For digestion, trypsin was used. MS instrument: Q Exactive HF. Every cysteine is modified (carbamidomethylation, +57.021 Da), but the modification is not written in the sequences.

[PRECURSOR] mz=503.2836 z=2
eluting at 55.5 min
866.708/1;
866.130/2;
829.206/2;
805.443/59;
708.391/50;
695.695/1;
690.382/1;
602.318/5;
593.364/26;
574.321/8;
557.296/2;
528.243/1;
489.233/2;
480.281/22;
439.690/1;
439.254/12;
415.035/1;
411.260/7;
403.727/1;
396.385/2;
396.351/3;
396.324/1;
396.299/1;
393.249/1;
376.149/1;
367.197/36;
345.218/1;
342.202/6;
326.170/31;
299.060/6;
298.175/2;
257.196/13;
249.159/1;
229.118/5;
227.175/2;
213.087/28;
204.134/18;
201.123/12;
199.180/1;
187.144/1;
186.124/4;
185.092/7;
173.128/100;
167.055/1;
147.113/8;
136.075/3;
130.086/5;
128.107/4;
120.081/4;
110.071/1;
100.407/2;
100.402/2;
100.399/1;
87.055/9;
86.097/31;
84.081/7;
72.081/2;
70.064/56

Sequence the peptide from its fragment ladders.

The precursor sits at m/z 503.2836 with charge 2+, so the neutral mass is 1004.553 Da.

Starting from water plus a proton (19.018), the y series reads from the C-terminus:
y1 147.113: +128.095 = K
y2 204.134: +57.021 = G
y3 367.197: +163.063 = Y
y4 480.281: +113.084 = L/I
y5 593.364: +113.083 = L/I
y6 708.391: +115.027 = D
y7 805.443: +97.052 = P
Last y ion to whole peptide (MH+): 200.12 = a gap (could be L/I + S, or T + V, in either order)

b ladder, read from the N-terminal end, beginning with a proton (1.007):
b2 201.123: +200.116 = a gap (could be L/I + S, or T + V, in either order)
b3 298.175: +97.052 = P

Putting the steps together: {200.116}PDLLYGK. This is not a full sequence. Read L as L or I.

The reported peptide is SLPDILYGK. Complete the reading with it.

200.116: SL, 200.116 by calculation
The peptide's calculated mass is 1004.554 Da.

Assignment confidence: 0.99
Ion assignments: 70.064 = P immonium, 84.081 = K-NH3 immonium, 86.097 = L/I immonium, 130.086 = y1-NH3, 136.075 = Y immonium, 147.113 = y1, 173.128 = a2, 185.092 = internal PD-CO, 186.124 = y2-H2O, 199.180 = internal IL-CO, 201.123 = b2, 204.134 = y2, 213.087 = internal PD, 227.175 = internal IL, 229.118 = internal DI, 298.175 = b3, 326.170 = internal LPD, 342.202 = internal DIL, 367.197 = y3, 439.254 = internal LPDI, 480.281 = y4, 593.364 = y5, 602.318 = internal PDILY, 690.382 = y6-H2O, 708.391 = y6, 805.443 = y7